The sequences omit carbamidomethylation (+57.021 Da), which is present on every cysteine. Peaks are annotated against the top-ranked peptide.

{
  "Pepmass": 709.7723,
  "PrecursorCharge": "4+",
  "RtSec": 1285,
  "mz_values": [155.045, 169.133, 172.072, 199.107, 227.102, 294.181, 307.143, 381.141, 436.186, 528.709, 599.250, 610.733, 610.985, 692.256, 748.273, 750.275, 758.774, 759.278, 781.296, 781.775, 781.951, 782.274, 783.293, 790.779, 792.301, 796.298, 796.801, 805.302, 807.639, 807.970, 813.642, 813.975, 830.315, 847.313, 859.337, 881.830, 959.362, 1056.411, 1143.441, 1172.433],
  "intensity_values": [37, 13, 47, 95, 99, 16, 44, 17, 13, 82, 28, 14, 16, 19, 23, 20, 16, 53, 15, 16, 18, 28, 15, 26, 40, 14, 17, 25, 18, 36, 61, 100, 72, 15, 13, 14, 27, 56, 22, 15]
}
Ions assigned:
| m/z | ion |
|---|---|
| 307.143 | y2 +CK |
| 436.186 | y3 +E |
| 599.250 | y4 +Y |
| 759.278 | y5 +C |
| 830.315 | y6 +A |
| 959.362 | y7 +E |
| 1056.411 | y8 +P |
| 528.709 | y8^2 |
| 1143.441 | y9 +S |
| 172.072 | b2 +GN |
| 155.045 | b2-17 |
| 381.141 | b4-17 |
| 294.181 | int PPV |
| 750.275 | int PEACYE |
Sequences that fit:
- GNPEPPVSGEM(+15.99)DDNSLSPEACYECK plus a calcium ion in place of two protons (+37.947 Da), site not determined - 0.30
- another sequence or form - 0.70

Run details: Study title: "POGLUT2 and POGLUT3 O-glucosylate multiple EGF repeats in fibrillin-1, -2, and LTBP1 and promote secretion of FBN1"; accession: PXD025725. The biological source of the sample is Homo sapiens. Sample conditions: strain: HEK293T; material: recombinant protein purified from conditioned medium; genotype: POGLUT2 and POGLUT3 double knockout; protein: FBN1 C-terminal fragment. The proteins were cleaved with trypsin. The fragmentation method was HCD, and the measurements were made on Q Exactive.